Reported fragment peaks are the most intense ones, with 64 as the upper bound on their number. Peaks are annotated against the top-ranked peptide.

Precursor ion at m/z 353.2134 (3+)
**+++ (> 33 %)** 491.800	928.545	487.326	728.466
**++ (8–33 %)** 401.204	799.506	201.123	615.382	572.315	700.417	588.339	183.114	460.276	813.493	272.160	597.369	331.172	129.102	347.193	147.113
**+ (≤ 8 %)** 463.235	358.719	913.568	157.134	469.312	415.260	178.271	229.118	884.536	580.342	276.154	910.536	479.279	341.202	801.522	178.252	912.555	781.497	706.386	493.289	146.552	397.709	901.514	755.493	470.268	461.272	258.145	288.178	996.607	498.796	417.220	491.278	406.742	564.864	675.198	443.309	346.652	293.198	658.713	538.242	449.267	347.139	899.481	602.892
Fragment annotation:
- y1-H2O, 129.102
- y1, 147.113
- a2, 201.123
- b2, 229.118
- y2-H2O, 258.145
- y2, 276.154
- z3, 331.172
- y3, 347.193
- y6++, 358.719
- y7-NH3++, 406.742
- y7++, 415.260
- y4, 460.276
- VLKQ internal, 469.312
- c4, 487.326
- z5, 572.315
- b5-H2O, 580.342
- y5, 588.339
- c5, 615.382
- z6, 700.417
- c6, 728.466
- c7, 799.506
- z7, 813.493
- z8, 912.555
- z8+H, 913.568
- c8, 928.545
Leading candidate: EVLKQLAEK
Match probability: 0.99
Mods: none | Elemental formula: C47H84N12O15 | Share of listed intensity explained: 57% | Bonds covered: 8 of 8 | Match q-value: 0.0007 | Source protein: Stathmin (STMN1, P16949) | Precursor neutral mass: 1056.618 Da

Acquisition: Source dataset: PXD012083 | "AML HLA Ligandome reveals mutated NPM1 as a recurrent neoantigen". The biological source of the sample is Homo sapiens. Experimental condition: clinical group: acute myeloid leukemia; extract: HLA-bound peptides (immunoprecipitation). Digestion: none; peptides measured without protease treatment. Fragmentation: EThcD.